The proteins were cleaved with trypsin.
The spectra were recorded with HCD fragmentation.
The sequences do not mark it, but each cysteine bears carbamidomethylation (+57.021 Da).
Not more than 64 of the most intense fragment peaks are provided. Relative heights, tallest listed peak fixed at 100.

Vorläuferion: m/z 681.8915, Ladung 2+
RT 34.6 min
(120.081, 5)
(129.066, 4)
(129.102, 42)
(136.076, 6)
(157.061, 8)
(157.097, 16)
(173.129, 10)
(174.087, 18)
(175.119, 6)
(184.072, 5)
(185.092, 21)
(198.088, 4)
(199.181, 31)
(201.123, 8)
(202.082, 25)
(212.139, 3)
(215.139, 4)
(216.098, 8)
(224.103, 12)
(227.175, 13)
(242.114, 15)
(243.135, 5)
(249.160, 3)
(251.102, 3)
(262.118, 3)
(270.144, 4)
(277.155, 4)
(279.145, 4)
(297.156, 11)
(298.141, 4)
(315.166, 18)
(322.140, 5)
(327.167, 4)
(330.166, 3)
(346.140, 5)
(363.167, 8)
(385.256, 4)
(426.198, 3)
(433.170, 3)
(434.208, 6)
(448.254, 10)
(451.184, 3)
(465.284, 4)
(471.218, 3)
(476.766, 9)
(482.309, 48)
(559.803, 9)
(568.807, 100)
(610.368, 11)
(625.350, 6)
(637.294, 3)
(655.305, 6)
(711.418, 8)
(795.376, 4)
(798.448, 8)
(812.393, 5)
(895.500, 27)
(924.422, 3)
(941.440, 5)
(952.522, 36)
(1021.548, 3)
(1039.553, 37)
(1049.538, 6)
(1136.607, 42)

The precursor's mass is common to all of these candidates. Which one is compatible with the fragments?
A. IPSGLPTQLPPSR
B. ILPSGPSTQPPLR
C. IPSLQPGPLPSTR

Pick B, ILPSGPSTQPPLR. b and y ions matched: 5 for A, 15 for B and 4 for C.

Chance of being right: 99%
Ions assigned:
ion	m/z
internal PS-CO	157.097
y1+	175.119
internal PS	185.092
a2+	199.181
internal PSG-H2O	224.103
b2+	227.175
internal PSG	242.114
internal TQP	327.167
y3+	385.256
internal PSGPS	426.198
y8++	448.254
y4-NH3+	465.284
y9++	476.766
y4+	482.309
y11-H2O++	559.803
y11++	568.807
y5+	610.368
y12++	625.350
y6+	711.418
y7+	798.448
y8+	895.500
y9+	952.522
y10-H2O+	1021.548
y10+	1039.553
y11+	1136.607